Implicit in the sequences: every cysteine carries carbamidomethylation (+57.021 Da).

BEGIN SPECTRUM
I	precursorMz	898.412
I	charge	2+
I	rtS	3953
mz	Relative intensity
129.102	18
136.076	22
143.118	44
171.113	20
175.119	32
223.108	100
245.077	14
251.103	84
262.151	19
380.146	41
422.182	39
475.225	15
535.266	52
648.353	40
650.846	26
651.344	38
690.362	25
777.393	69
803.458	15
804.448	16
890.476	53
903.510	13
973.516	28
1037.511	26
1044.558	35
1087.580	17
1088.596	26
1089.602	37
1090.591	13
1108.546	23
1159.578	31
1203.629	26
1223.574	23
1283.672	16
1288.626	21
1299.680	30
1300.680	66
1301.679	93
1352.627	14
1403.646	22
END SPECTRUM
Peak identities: 143.12 (a2), 171.11 (b2), 175.12 (y1), 262.15 (y2), 422.18 (y3), 535.27 (y4), 648.35 (y5), 777.39 (y6), 890.48 (y7), 973.52 (y8-CH4SO), 1037.51 (y8), 1044.56 (y9-CH4SO), 1108.55 (y9), 1159.58 (y10-CH4SO), 1223.57 (y10), 1288.63 (y11-CH4SO), 1352.63 (y11), 1403.65 (y12-CH4SO)
First choice: GIGTDEDAM[Oxidation]IEILCSR
P(correct): 99%
Calculated monoisotopic mass: 1794.8128 Da; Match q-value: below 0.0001; Organism: Dreissena polymorpha; Stretches of unproven order: G1-I2, G3-D5

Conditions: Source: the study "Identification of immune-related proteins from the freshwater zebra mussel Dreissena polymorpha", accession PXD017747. The sample was taken from Dreissena polymorpha. Protease for the digest: trypsin. The measurements were made on Q Exactive HF.